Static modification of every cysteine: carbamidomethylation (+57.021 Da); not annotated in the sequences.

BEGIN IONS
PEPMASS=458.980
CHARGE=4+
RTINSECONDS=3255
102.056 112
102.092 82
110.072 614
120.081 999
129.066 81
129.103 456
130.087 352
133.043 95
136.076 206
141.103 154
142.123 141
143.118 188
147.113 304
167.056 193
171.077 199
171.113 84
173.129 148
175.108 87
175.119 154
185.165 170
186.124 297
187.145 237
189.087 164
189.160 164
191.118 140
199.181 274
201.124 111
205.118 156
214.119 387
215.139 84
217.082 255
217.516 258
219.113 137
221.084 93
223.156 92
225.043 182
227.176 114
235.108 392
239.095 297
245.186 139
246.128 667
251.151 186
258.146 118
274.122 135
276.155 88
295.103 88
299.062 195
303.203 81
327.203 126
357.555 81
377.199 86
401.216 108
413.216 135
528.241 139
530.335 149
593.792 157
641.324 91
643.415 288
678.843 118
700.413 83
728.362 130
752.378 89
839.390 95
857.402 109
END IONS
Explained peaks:
| m/z | ion |
|---|---|
| 102.056 | imm E |
| 110.072 | imm H |
| 120.081 | imm F |
| 129.103 | y1-H2O |
| 130.087 | y1-NH3 |
| 147.113 | y1 |
| 187.145 | a2 |
| 215.139 | b2 |
| 258.146 | y2-H2O |
| 276.155 | y2 |
| 413.216 | y3 |
| 528.241 | y4 |
| 593.792 | y9^2 |
| 641.324 | y5 |
| 678.843 | y11^2 |
| 728.362 | y6 |
| 752.378 | y12^2 |
| 839.390 | y7-H2O |
| 857.402 | y7 |
Peptide matches:
1) LTDFGLSK[GG]ESIDHEK (prob. 0.99)
Mods: a diglycine remnant of ubiquitin on K8
Molecular formula: C79H125N21O29
Monoisotopic mass: 1831.8952 Da
Cleavages seen: 11 of 14
Protein: Ribosomal protein S6 kinase alpha-3 (RPS6KA3, P51812)
Protein positions: 209-223
Neutral mass: 1831.891 Da

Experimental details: The sample was taken from Homo sapiens. Lysis in SDC buffer, reduction/alkylation, trypsin/LysC digestion; basic reversed-phase fractionation into 96 fractions concatenated into pools; K-ε-GG antibody diGly enrichment; nanoLC (50 cm C18) on Q Exactive HF-X, DDA Top12 HCD for library. Sample details: strain: U2OS; material: cells; treatment: MG132 (proteasome inhibitor); dose: 10 µM; time: 4 h; medium: DMEM with 10% fetal bovine serum; extract: diGly (K-ε-GG) antibody enrichment; fraction: pool P1. Proteolytic enzyme: trypsin. Fragmentation technique: HCD.